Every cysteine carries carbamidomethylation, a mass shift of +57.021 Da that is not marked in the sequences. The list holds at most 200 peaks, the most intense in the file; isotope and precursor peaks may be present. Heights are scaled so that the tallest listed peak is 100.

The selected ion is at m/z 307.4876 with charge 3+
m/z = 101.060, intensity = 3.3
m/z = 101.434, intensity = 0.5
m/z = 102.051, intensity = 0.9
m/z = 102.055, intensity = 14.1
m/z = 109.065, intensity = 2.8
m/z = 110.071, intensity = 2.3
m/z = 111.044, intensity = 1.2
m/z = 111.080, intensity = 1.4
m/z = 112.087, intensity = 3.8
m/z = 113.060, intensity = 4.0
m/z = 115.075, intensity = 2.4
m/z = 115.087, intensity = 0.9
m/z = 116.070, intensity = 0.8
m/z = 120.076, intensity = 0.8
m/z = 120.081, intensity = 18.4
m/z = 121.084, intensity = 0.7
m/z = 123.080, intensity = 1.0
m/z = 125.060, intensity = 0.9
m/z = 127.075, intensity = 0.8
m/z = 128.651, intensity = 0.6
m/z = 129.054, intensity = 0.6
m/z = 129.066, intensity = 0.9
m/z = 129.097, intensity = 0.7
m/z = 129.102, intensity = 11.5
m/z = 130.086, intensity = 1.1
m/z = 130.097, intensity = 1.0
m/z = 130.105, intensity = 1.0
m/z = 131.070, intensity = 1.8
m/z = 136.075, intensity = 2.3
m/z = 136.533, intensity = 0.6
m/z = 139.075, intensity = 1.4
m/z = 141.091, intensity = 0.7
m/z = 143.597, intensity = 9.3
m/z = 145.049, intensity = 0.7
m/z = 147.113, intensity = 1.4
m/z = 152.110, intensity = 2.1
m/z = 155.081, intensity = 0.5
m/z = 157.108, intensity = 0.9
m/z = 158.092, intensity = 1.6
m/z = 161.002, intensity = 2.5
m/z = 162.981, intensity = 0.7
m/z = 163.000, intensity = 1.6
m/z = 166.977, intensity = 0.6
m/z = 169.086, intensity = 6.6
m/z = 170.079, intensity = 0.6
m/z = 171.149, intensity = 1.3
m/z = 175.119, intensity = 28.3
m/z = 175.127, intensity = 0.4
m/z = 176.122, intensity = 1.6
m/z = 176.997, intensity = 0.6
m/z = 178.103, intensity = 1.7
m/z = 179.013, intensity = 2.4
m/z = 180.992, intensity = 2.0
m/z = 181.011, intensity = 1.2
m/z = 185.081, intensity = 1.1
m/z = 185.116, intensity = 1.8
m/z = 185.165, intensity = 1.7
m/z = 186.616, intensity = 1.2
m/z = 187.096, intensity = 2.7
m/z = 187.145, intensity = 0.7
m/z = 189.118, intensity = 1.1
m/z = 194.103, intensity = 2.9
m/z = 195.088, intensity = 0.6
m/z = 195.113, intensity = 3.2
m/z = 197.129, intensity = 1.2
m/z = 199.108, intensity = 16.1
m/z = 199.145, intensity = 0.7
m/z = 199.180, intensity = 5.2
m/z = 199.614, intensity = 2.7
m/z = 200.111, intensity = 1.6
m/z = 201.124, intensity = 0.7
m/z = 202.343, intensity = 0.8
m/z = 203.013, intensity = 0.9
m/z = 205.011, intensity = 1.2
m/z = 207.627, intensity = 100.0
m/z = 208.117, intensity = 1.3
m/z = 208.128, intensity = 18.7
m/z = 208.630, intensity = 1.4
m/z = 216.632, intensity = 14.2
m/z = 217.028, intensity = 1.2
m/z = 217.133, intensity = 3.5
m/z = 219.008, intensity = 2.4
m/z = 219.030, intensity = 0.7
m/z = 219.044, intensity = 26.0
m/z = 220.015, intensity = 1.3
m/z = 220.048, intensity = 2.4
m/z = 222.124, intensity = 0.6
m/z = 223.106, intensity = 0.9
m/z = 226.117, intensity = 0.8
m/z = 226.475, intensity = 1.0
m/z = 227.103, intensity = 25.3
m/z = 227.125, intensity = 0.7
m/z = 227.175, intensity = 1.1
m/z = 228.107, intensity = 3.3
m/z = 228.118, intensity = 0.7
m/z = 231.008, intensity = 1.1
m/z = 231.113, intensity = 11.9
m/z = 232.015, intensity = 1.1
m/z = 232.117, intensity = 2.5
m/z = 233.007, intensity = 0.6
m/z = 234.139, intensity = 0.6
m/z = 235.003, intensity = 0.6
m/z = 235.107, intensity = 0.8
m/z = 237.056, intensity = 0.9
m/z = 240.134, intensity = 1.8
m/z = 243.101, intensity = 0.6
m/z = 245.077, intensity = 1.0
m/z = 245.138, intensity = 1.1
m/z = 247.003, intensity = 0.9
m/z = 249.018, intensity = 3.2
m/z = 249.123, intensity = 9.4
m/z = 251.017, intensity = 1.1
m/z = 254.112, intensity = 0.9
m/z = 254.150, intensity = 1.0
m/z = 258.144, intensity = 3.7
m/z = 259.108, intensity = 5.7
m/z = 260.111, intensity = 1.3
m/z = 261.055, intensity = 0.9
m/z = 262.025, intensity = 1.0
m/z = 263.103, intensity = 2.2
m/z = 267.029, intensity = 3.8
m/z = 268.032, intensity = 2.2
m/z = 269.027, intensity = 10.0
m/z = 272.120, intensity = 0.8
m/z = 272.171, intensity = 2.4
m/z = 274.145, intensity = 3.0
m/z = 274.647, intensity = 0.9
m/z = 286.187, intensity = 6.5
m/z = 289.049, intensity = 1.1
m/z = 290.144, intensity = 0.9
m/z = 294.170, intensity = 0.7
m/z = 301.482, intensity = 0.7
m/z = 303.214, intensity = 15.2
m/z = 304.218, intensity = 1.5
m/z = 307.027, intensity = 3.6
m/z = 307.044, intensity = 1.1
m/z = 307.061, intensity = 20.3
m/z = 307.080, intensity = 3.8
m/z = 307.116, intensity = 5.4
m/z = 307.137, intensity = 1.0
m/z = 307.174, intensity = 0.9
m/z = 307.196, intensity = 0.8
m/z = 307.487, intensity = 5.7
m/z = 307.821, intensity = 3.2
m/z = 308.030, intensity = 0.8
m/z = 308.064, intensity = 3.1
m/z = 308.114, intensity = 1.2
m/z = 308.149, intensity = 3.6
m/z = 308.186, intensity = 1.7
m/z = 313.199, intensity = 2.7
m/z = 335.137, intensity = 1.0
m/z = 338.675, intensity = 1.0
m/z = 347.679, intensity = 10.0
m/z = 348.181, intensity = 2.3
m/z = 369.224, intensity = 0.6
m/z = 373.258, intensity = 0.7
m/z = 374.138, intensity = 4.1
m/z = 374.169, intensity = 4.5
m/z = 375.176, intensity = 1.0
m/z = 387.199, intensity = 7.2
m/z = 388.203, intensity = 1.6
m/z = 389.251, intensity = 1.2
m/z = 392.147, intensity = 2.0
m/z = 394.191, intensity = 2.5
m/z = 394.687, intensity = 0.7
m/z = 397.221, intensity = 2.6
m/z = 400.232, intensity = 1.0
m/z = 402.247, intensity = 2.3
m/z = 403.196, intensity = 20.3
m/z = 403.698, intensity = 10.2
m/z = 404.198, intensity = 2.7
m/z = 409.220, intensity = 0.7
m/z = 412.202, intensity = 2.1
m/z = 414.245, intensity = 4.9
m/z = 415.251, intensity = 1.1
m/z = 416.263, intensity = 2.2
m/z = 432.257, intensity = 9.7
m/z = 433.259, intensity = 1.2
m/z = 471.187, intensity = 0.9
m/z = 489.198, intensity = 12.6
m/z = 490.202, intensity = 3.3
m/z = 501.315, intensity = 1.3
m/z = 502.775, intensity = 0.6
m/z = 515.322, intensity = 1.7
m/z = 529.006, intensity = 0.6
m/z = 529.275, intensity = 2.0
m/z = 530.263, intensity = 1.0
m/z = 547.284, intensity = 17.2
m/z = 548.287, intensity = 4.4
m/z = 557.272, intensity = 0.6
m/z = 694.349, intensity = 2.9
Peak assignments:
175.119  y1 +R
303.214  y2 +K
152.110  y2^2+
432.257  y3 +E
216.632  y3^2+
547.284  y4 +D
274.145  y4^2+
694.349  y5 +F
347.679  y5^2+
412.202  y6^2+ +E
227.103  b2 +PE
374.169  b3 +F
489.198  b4 +D
157.108  y1-H2O
158.092  y1-NH3
286.187  y2-NH3
143.597  y2-NH3^2+
414.245  y3-H2O
207.627  y3-H2O^2+
208.117  y3-NH3^2+
529.275  y4-H2O
530.263  y4-NH3
338.675  y5-H2O^2+
403.196  y6-H2O^2+
471.187  b4-H2O
199.108  a2
301.482  precursor-H2O^3+
307.487  precursor^3+
235.107  internal FD-CO
240.134  internal EK-H2O
245.077  internal DE
258.144  internal EK
263.103  internal FD
392.147  internal EFD
102.055  imm E
112.087  imm R-NH3
120.081  imm F
121.084  imm F isotope
176.122  y1 isotope
208.128  y3-H2O^2+ isotope
208.630  y3-H2O^2+ 2nd isotope
217.133  y3^2+ isotope
228.107  b2 isotope
274.647  y4^2+ isotope
304.218  y2 isotope
307.821  precursor^3+ isotope
348.181  y5^2+ isotope
403.698  y6-H2O^2+ isotope
404.198  y6-H2O^2+ 2nd isotope
415.251  y3-H2O isotope
433.259  y3 isotope
490.202  b4 isotope
548.287  y4 isotope
Assignment: PEFDEKR
Chance of being right: 0.99
PTMs: none
Chemical formula: C40H61N11O14
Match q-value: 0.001
Precursor neutral mass: 919.441 Da

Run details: Digestion: trypsin. The peptide ions were fragmented by HCD; the mass spectrometer was Orbitrap Exploris 480.